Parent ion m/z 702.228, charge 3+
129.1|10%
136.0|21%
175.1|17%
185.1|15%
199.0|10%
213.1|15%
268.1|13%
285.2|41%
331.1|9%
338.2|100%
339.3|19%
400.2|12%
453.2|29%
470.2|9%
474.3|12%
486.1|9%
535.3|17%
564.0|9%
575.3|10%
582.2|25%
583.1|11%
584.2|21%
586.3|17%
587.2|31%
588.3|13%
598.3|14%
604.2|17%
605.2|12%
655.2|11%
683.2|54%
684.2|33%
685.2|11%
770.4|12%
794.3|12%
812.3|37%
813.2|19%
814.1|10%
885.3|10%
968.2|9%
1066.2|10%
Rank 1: FHDS(+79.97)EGDDT(+79.97)EETEDYR
How sure: 0.99
Lower-ranked matches: none
Mods: phosphorylation on S4 and phosphorylation on T9
Elemental formula: C79H111N21O43P2
Bond coverage: 8 of 15
Protein's organism: Mus musculus
Measured neutral mass: 2103.662 Da
Residues the ladder does not order: F1-H2, S4-E10
Fragment matches:
129.1|10% = unassigned
136.0|21% = imm. Y
175.1|17% = y_1
185.1|15% = unassigned
199.0|10% = unassigned
213.1|15% = unassigned
268.1|13% = unassigned
285.2|41% = b_2
331.1|9% = unassigned
338.2|100% = y_2
339.3|19% = unassigned
400.2|12% = b_3
453.2|29% = y_3
470.2|9% = unassigned
474.3|12% = unassigned
486.1|9% = unassigned
535.3|17% = unassigned
564.0|9% = unassigned
575.3|10% = unassigned
582.2|25% = y_4
583.1|11% = y_4 13C
584.2|21% = unassigned
586.3|17% = unassigned
587.2|31% = unassigned
588.3|13% = unassigned
598.3|14% = b_10-H3PO4^2+ or b_5-H3PO4
604.2|17% = unassigned
605.2|12% = unassigned
655.2|11% = b_6-H3PO4
683.2|54% = y_5
684.2|33% = unassigned
685.2|11% = unassigned
770.4|12% = unassigned
794.3|12% = y_6-H2O
812.3|37% = y_6
813.2|19% = y_6 13C
814.1|10% = unassigned
885.3|10% = b_8-H3PO4
968.2|9% = unassigned
1066.2|10% = b_9-H3PO4

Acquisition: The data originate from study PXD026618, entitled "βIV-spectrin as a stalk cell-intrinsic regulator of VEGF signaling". Sample organism: Mus musculus. The study asks how the cytoskeletal protein betaIV-spectrin regulates sprouting angiogenesis and VEGF receptor 2 signaling. Proteomes and phosphoproteomes of control and betaIV-spectrin knockdown (shRNA) mouse embryonic endothelial cells were compared by label-free LC-MS/MS. Sample conditions: material: endothelial cells; extract: phosphopeptide enrichment, TiO2. Acquired on Orbitrap Fusion Lumos. The fragment scans are low resolution (about ±0.5 m/z).